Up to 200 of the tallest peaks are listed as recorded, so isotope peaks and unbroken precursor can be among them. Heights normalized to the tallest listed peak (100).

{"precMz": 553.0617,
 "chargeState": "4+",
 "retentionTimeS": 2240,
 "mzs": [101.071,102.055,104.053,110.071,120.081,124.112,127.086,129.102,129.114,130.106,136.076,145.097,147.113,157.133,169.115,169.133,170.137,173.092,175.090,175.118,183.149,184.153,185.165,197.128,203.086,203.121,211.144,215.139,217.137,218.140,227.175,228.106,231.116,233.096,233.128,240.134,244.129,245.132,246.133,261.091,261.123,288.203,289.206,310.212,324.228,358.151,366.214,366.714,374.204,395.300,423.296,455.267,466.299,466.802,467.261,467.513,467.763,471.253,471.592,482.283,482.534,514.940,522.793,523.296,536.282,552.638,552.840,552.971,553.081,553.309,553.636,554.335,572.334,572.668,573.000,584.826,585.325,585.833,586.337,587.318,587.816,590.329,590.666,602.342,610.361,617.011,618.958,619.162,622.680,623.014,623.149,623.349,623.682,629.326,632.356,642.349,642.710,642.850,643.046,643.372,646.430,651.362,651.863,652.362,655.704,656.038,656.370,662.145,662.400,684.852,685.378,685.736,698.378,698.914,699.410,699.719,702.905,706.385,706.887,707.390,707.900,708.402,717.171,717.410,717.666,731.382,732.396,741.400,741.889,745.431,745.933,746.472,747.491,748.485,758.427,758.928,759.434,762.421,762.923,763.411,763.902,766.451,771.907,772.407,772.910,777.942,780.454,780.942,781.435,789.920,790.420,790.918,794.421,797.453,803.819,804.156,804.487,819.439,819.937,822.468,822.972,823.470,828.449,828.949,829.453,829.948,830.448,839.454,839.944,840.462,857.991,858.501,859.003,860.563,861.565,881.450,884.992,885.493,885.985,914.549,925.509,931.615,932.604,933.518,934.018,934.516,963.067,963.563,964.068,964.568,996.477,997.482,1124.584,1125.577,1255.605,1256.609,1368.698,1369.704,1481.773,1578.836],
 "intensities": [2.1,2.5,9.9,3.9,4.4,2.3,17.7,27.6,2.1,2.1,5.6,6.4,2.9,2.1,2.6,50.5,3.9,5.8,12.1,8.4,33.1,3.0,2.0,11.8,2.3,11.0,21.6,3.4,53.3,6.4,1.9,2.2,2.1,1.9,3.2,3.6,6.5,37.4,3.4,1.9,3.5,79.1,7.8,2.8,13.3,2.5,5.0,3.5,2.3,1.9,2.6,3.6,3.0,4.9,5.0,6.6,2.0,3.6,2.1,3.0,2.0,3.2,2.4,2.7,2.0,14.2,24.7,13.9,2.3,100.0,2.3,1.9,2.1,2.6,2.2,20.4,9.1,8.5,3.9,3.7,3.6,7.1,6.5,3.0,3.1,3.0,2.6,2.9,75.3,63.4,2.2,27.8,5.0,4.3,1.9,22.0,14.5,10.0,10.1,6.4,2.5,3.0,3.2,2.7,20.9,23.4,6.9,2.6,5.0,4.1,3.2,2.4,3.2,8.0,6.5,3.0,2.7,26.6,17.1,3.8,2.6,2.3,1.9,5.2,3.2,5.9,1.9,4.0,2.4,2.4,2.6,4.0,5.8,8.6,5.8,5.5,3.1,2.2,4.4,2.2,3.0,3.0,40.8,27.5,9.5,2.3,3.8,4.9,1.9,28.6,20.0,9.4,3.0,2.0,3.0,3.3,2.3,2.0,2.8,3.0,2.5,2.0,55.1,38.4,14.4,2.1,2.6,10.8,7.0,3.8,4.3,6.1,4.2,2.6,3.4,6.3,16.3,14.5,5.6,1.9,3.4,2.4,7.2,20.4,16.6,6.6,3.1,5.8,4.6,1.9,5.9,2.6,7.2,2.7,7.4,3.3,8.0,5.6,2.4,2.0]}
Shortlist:
#1 LMVPILMKDGLNVRPEDLR: 0.99
Modifications: none
Elemental formula: C97H169N27O27S2
Precursor error: +2.5 ppm
Intensity explained: 56%
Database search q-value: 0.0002
Measured neutral mass: 2208.218 Da
Order not shown by the fragments: L1-M2, K8-D9, G10-R14, P15-D17
Assigned peaks: 288.203 y2, 622.680 y16^3, 623.014 y16^3+i, 828.449 y14^2, 217.137 a2, 169.133 int. VP-CO, 771.907 y13^2, 828.949 y14^2+i, 245.132 b2, 183.149 int. PI-CO, 623.349 y16^3+2i, 772.407 y13^2+i, 706.385 y12^2, 656.038 y17^3+i, 211.144 int. PI, 655.704 y17^3, 584.826 y10^2, 933.518 y16^2, 706.887 y12^2+i, 934.018 y16^2+i, 884.992 y15^2, 885.493 y15^2+i, 829.453 y14^2+2i, 324.228 int. PIL, 197.128 int. VP, 203.121 int. MV-CO, 104.053 immonium M, 772.910 y13^2+2i, 585.325 y10^2+i, 175.118 y1, 289.206 y2+i, 590.329 y15^3, 656.370 y17^3+2i, 934.516 y16^2+2i, 467.513 y16^4+i, 590.666 y15^3+i, 244.129 int. KD, 218.140 a2+i, 467.261 y16^4, 623.682 y16^3+3i, 629.326 y5, 170.137 int. VP-CO+i, 707.390 y12^2+2i, 780.454 b7-H2O, 455.267 b8-NH3^2, 246.133 b2+i, 514.940 y13^3, 184.153 int. PI-CO+i, 819.937 y14-NH3^2, 310.212 int. VPI, 423.296 int. VPIL, 102.055 immonium E, 129.114 immonium R, 829.948 y14^2+3i, 231.116 int. MV, 467.763 y16^4+2i, 819.439 y14-H2O^2, 227.175 int. IL

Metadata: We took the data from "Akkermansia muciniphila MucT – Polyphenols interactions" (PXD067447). The sample material stems from Akkermansia muciniphila ATCC BAA-835. Sample details: strain: MucT (ATCC BAA-835); material: cells; medium: basal medium; treatment: vehicle control; time: 12 h. Enzyme: trypsin. MS2 spectra: HCD, acquired on Orbitrap Exploris 480.